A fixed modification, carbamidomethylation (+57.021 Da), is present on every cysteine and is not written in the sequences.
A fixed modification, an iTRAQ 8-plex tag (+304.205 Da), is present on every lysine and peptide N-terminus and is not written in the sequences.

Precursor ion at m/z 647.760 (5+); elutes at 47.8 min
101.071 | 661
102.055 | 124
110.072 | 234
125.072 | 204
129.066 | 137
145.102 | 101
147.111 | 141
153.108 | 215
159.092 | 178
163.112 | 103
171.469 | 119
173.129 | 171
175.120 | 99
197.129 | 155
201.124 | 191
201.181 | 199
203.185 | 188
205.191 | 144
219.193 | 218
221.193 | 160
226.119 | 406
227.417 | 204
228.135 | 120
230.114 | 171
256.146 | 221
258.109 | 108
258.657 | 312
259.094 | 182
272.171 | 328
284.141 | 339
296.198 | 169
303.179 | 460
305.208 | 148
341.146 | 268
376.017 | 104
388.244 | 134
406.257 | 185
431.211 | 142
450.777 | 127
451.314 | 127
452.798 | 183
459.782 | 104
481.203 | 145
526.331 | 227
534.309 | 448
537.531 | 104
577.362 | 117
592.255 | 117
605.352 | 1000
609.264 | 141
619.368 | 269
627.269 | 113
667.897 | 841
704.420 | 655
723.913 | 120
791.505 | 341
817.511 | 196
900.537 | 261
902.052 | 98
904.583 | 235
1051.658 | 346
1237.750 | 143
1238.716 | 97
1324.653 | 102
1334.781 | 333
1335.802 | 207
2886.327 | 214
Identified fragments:
175.120  y1
272.171  y2
791.505  y4
904.583  y5
452.798  y5²⁺
1051.658  y6
526.331  y6²⁺
1237.750  y7
619.368  y7²⁺
1334.781  y8
667.897  y8²⁺
406.257  b1
534.309  b2
605.352  b3
704.420  b4
817.511  b5
900.537  b6-H2O
577.362  a3
173.129  internal TV-CO
201.124  internal TV
226.119  internal PQ
228.135  internal VQ
230.114  internal TQ
256.146  internal PW-CO
258.109  internal QE
284.141  internal PW
341.146  internal PQD
627.269  internal PQDGTQ
101.071  immonium Q
102.055  immonium E
159.092  immonium W
Peptide matches:
#1 TQAVLTVQEPQDGTQPWFISKPR 99%
Modifications: only the fixed ones
Order not fixed by the main ion series: T6-Q15, S20-K21

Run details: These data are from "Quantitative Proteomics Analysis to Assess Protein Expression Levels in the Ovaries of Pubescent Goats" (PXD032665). The origin of the sample is Capra hircus. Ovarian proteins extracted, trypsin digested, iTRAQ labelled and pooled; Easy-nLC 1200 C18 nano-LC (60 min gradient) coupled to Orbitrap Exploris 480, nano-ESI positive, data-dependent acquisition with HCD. Sample details: strain: Anhui white goat; material: ovary; itraq mix: prepubertal and pubertal ovaries. Protein digestion was performed with trypsin.